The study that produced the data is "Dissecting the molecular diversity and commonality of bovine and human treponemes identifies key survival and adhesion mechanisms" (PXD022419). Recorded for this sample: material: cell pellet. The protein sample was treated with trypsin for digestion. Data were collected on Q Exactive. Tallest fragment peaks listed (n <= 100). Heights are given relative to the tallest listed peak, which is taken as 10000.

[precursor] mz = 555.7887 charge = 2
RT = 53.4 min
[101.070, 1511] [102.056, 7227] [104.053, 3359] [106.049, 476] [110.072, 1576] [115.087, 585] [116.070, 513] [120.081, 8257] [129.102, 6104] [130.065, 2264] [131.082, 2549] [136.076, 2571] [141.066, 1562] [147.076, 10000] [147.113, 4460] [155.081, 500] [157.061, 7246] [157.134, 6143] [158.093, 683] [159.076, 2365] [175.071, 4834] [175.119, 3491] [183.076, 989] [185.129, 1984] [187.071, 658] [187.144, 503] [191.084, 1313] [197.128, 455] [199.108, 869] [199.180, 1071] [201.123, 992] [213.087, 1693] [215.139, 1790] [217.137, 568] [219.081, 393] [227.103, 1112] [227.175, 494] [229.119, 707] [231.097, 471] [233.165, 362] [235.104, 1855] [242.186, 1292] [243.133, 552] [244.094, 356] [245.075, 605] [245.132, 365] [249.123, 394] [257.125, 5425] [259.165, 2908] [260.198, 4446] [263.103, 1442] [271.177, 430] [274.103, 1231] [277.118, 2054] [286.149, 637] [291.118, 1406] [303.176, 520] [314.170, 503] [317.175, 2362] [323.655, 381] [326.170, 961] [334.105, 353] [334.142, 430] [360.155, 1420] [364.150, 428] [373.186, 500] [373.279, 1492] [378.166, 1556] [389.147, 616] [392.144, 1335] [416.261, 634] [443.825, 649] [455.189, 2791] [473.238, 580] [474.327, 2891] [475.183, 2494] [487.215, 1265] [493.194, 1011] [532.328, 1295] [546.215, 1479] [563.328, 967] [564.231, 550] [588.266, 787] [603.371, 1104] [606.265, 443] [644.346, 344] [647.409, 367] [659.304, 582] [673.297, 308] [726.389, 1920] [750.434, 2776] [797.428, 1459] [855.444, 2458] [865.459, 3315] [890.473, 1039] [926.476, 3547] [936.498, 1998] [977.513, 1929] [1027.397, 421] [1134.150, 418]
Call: SSADFETLLK (prob. 99%)
Modifications: none
Molecular formula: C49H79N11O18
Calculated monoisotopic mass: 1109.5605 Da
Mass error: +2.2 ppm
Bond coverage: 8 of 9
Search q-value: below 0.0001
From protein: Uncharacterized protein (FUT82_07425, A0A0B7GVD1)
Location: 200-209
Measured neutral mass: 1109.563 Da
Residues the ladder does not order: none
Identified fragments:
y1: 147.113
y2: 260.198
y3: 373.279
y4: 474.327
y5: 603.371
y6: 750.434
y7: 865.459
y8: 936.498
b2: 175.071
y1-H2O: 129.102
y2-H2O: 242.186
b2-H2O: 157.061
a2: 147.076
int(SAD): 274.103
int(FET-H2O): 360.155
int(FET): 378.166
int(DFE): 392.144
int(DFET): 493.194
Imm-E: 102.056
Imm-F: 120.081